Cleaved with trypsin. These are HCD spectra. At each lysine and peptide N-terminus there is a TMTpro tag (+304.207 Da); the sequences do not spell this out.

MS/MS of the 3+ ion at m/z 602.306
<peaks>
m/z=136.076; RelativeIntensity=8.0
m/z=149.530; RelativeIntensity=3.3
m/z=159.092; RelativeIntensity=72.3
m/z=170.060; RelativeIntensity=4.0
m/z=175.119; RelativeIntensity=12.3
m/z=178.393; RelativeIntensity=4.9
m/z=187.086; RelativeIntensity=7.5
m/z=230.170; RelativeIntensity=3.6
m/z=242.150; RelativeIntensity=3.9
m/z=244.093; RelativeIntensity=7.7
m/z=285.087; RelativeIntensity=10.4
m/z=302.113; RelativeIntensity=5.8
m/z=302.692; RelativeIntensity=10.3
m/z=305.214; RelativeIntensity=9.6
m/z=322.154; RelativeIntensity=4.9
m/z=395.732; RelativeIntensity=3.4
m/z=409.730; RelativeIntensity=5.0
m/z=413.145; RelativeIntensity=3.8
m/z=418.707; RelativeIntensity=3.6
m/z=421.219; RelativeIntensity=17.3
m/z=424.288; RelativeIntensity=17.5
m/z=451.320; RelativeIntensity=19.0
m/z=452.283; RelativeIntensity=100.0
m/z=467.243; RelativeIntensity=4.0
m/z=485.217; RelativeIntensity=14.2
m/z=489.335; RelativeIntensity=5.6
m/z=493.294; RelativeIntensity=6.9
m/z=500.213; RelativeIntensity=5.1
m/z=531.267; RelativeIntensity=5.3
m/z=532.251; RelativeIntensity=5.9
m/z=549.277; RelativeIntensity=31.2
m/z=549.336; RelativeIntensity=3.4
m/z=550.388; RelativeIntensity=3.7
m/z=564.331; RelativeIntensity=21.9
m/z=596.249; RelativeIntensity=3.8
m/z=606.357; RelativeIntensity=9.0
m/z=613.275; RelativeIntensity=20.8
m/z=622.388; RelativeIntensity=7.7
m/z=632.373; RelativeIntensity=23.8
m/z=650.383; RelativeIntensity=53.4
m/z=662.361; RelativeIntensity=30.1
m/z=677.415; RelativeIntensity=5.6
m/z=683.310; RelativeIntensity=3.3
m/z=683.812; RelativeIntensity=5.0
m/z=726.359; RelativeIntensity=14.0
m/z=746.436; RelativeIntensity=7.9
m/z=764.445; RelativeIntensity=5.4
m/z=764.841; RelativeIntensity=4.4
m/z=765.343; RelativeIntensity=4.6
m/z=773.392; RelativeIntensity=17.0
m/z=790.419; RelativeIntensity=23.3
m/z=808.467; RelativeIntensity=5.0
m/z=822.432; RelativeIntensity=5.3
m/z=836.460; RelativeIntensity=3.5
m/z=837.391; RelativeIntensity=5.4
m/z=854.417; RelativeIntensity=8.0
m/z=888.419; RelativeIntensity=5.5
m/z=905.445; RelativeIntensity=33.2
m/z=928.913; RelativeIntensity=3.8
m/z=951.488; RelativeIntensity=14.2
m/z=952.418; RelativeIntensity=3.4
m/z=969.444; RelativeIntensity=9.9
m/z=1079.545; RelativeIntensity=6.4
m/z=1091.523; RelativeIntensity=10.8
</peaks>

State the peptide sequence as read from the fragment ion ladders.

Charge 3+ and m/z 602.306 put the neutral mass of the precursor at 1803.896 Da.

y ions, from the C-terminus, starting at water plus a proton (19.018):
y1 175.119: +156.101 = R
y2 322.154: +147.035 = M(+15.99)
y3 485.217: +163.063 = Y
y4 613.275: +128.058 = Q
y5 726.359: +113.084 = L/I
y6 854.417: +128.058 = Q
y7 969.444: +115.027 = D
From the final y ion to the whole peptide (MH+): 835.46 = an unassigned stretch

Reading the b ions from the N-terminus, with a proton (1.007) as the start:
b1 452.283: +451.276 = F with the terminal +304.21
b2 549.336: +97.053 = P
b3 650.383: +101.047 = T
b4 836.460: +186.077 = W
b5 951.488: +115.028 = D
b6 1079.545: +128.057 = Q

Answer: the peptide is FPTWDQLQYM[Oxidation]R, with calculated mass 1803.894 Da. Note that the steps do not separate L from I.

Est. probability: 0.99
Peak assignments: y1 at 175.119, y2 at 322.154, y3 at 485.217, y4 at 613.275, y5 at 726.359, y6 at 854.417, y7 at 969.444, b1 at 452.283, b2 at 549.336, b3 at 650.383, b4 at 836.460, b5 at 951.488, b6 at 1079.545, y3-CH4SO at 421.219, y4-CH4SO at 549.277, y4-NH3 at 596.249, y5-CH4SO at 662.361, y6-CH4SO at 790.419, y6-NH3 at 837.391, y7-CH4SO at 905.445, y7-NH3 at 952.418, y8-CH4SO at 1091.523, b3-H2O at 632.373, a1 at 424.288, a3 at 622.388, a4 at 808.467, internal QL at 242.150, internal DQ at 244.093, internal WD at 302.113, internal PTWD at 500.213, imm(Y) at 136.076, imm(W) at 159.092, whole tag at 305.214